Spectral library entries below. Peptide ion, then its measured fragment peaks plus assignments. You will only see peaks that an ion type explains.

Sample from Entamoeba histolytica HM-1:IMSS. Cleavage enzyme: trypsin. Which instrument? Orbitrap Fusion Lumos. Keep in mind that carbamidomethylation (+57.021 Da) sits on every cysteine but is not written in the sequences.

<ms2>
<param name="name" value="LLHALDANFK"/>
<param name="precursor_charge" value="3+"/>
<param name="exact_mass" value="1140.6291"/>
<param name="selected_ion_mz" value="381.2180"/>
<mzs>120.081 129.102 130.086 147.113 199.181 294.181 301.114 322.187 364.234 391.198 407.277 408.224 435.271 437.215 449.234 449.727 458.238 479.261 514.778 548.357 594.288 663.382 707.372 778.409</mzs>
<intensities>100 71 33 78 9 45 13 38 57 15 10 26 27 13 7 8 70 33 21 7 41 17 21 73</intensities>
<assignment>"immonium F" "y1-H2O" "y1-NH3" "y1" "a2" "y2" "DAN internal" "LHA internal" "b3" "y3-NH3" "a4" "y3" "b4" "HALD internal" "y8-H2O(2+)" "y8-NH3(2+)" "y8(2+)" "y4" "y9(2+)" "b5" "y5" "b6" "y6" "y7"</assignment>
</ms2>
Assignment confidence: 0.99

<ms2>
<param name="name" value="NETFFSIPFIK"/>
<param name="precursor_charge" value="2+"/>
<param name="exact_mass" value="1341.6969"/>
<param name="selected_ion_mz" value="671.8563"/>
<mzs>147.113 173.128 201.123 216.098 217.133 221.128 226.082 227.066 231.113 242.186 244.093 245.128 249.123 260.197 267.149 295.144 327.130 328.112 345.140 358.213 364.166 382.176 396.192 407.266 417.250 445.244 474.198 483.223 486.308 504.318 617.401 704.434 821.385 851.501 998.569 1099.617</mzs>
<intensities>12 2 2 33 6 11 21 7 2 3 41 25 7 16 3 3 24 4 12 15 4 2 2 5 2 2 5 3 2 100 7 18 2 29 18 16</intensities>
<assignment>"y1" "SI-CO internal" "SI internal" "a2" "PF-CO internal" "TF-CO internal" "b2-H2O" "b2-NH3" "TF-H2O internal" "y2-H2O" "b2" "PF internal" "TF internal" "y2" "FF-CO internal" "FF internal" "b3-H2O" "b3-NH3" "b3" "IPF internal" "FFS-H2O internal" "FFS internal" "TFF internal" "y3" "y7-H2O(2+)" "FSIP internal" "b4-H2O" "TFFS internal" "y4-H2O" "y4" "y5" "y6" "b7-H2O" "y7" "y8" "y9"</assignment>
</ms2>
Assignment confidence: 0.99

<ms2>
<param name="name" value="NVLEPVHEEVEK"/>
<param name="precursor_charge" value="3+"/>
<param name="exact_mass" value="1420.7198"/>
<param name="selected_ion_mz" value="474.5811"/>
<mzs>169.133 185.165 186.124 197.092 197.129 213.160 214.119 215.139 243.134 258.145 276.156 375.225 385.688 463.230 483.748 504.266 539.263 592.273 604.811 633.308 691.341 770.366 869.435 966.486</mzs>
<intensities>19 20 100 4 13 7 31 30 18 10 6 7 22 15 71 7 40 8 6 16 7 33 8 37</intensities>
<assignment>"PV-CO internal" "VL-CO internal" "a2" "b2-NH3" "PV internal" "VL internal" "b2" "LE-CO internal" "LE internal" "y2-H2O" "y2" "y3" "y6(2+)" "EPVH internal" "y8(2+)" "y4" "y9-H2O(2+)" "PVHEE internal" "y10(2+)" "y5" "PVHEEV internal" "y6" "y7" "y8"</assignment>
</ms2>
Assignment confidence: 0.99